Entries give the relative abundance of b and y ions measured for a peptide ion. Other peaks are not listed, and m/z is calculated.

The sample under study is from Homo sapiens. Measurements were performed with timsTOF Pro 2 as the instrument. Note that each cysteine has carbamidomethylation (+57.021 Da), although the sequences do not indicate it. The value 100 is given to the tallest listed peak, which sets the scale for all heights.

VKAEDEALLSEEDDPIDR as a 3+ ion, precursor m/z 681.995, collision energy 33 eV
290.146 47 y2
372.182 51 b7^2+
403.230 19 y3
428.724 46 b8^2+
485.266 26 b9^2+
494.715 47 y8^2+
500.283 100 y4
538.231 65 y9^2+
543.277 27 b5
594.773 28 y10^2+
615.310 24 y5
651.315 63 y11^2+
657.825 47 b12^2+
672.320 29 b6
715.338 45 b13^2+
730.337 67 y6
743.357 68 b7
856.441 96 b8
859.379 28 y7
873.389 41 y15^2+
969.525 56 b9
988.422 55 y8
1056.557 17 b10
1075.454 32 y9
1185.600 21 b11
1188.538 13 y10
1544.696 27 b14

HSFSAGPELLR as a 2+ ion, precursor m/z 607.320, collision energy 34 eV
225.098 83 b2
372.167 74 b3
530.236 76 b5
530.330 59 y4
684.404 31 y6
755.441 100 y7
842.473 100 y8
926.437 54 b9
989.541 61 y9
1076.573 51 y10

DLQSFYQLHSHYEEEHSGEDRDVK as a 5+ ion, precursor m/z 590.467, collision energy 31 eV
246.181 63 y2
357.177 63 b3
444.209 77 b4
453.220 49 y8^2+
517.309 34 y4
521.749 96 y9^2+
586.271 46 y10^2+
591.277 100 b5
632.336 43 y5
650.792 55 y11^2+
715.313 54 y12^2+
760.352 37 b12^2+
761.379 33 y6
796.845 44 y13^2+
818.400 70 y7
865.374 70 y14^2+
889.394 67 b14^2+
905.432 78 y8
908.890 78 y15^2+
977.420 65 y16^2+
995.483 57 b8
1033.962 65 y17^2+
1042.491 49 y9
1171.534 42 y10
1300.576 31 y11
1429.619 29 y12
1592.682 37 y13

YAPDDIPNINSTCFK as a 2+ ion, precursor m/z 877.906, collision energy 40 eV
454.212 56 y3
555.260 29 y4
562.214 46 b5
675.298 100 b6
772.351 21 b7
869.419 43 y7
983.461 35 y8
1080.514 45 y9
1193.598 24 y10
1423.652 17 y12
1520.705 4 y13

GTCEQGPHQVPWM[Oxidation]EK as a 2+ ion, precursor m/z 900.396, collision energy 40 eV
423.191 100 y3
706.323 46 y5
933.450 38 y7
1094.468 38 b10
1167.562 28 y9

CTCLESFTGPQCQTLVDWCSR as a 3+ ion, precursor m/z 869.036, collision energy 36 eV
422.116 23 b3
422.182 30 y3
518.748 10 y8^2+
535.200 23 b4
582.777 11 y9^2+
608.261 32 y4
664.243 38 b5
723.288 100 y5
751.275 30 b6
775.348 41 y12^2+
803.859 35 y13^2+
822.356 55 y6
854.383 27 y14^2+
898.343 29 b7
935.440 26 y7
971.433 28 y16^2+
999.391 21 b8
1036.488 32 y8
1056.412 32 b9
1164.547 15 y9
1324.577 15 y10
1452.636 15 y11
1569.613 9 b13

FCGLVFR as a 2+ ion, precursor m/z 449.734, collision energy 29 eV
322.187 40 y2
365.128 39 b3
421.256 31 y3
534.340 33 y4
591.361 100 y5
751.392 64 y6